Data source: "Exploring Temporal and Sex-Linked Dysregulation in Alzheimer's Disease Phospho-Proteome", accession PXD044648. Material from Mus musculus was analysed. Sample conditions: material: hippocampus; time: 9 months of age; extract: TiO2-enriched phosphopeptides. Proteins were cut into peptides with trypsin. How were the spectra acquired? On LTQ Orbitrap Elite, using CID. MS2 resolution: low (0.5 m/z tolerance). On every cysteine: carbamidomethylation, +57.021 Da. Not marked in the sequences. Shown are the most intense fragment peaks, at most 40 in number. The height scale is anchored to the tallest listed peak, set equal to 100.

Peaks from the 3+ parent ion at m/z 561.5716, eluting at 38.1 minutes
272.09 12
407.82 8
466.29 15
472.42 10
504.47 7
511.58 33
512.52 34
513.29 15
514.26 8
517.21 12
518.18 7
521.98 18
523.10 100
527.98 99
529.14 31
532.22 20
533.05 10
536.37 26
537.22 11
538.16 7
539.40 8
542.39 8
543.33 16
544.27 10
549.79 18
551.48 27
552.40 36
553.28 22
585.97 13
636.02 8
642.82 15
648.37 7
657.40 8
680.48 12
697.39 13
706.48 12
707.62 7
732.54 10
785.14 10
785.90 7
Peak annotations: 407.82 (y6++); 472.42 (y7++ +E); 785.14 (y13++); 272.09 (y2 or b3); 657.40 (b12-H3PO4++ or y11-H3PO4++); 697.39 (b12-H2O++ or y11-H2O++); 706.48 (y11++ or b12++)
Interpretation: LGTS(+79.97)DGEEERQEPR
Confidence: probable, 85%
Other possibilities: LGT(+79.97)SDGEEERQEPR, outside chance, 15%
The doubt is over which residue is modified.
Modifications: phosphorylation on S4
Calculated mass: 1681.6945 Da
Backbone bonds with an ion: 3 of 13
Taxon: Mus musculus
Measured neutral mass: 1681.693 Da